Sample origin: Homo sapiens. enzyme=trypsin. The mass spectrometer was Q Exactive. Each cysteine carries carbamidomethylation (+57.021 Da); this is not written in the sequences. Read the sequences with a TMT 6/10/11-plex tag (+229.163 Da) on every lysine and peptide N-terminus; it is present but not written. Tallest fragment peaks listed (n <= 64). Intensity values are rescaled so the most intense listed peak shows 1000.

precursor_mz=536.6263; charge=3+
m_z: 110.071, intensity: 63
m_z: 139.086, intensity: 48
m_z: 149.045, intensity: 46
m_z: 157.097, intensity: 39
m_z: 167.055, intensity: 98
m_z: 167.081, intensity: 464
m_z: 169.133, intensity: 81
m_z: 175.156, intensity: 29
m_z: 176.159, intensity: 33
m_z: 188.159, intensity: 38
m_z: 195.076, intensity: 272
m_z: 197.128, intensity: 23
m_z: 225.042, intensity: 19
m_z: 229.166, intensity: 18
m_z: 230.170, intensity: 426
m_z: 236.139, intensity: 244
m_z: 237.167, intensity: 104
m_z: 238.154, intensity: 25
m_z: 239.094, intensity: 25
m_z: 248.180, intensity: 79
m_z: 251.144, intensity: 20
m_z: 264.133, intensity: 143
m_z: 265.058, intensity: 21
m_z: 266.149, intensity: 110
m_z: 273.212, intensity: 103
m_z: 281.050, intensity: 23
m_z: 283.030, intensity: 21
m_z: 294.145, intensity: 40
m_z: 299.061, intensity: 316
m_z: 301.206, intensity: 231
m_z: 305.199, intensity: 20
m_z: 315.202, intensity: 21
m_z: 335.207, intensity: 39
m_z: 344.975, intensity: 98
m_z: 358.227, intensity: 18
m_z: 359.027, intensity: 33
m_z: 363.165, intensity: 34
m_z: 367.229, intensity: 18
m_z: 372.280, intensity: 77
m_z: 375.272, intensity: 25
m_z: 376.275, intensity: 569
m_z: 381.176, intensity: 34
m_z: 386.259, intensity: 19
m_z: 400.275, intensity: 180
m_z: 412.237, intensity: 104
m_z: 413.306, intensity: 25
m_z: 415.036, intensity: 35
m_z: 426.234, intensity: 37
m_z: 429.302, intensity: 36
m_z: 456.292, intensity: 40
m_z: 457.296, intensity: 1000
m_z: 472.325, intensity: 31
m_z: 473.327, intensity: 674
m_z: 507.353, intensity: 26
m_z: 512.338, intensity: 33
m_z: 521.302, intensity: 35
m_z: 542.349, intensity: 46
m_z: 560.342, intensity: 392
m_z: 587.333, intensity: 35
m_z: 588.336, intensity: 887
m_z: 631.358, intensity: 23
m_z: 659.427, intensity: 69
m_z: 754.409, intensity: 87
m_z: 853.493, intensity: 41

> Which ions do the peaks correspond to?
157.097 -> internal VG; 169.133 -> internal PV-CO; 197.128 -> internal PV; 230.170 -> whole tag; 237.167 -> y2++; 265.058 -> internal PS(ph); 273.212 -> a1; 301.206 -> b1; 372.280 -> a2; 376.275 -> y1; 400.275 -> b2; 429.302 -> a3; 457.296 -> b3; 473.327 -> y2; 542.349 -> y3-H2O; 560.342 -> a4; 588.336 -> b4; 659.427 -> y4; 754.409 -> b6-H3PO4

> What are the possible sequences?
AVGMPS(ph)PVSPK - 98%

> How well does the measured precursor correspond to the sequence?
Since the calculated m/z is 536.6259, the error works out to +0.7 ppm.

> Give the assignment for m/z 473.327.
Peak at m/z 473.327, assigned y2: the last 2 residues (PK), charge 1+.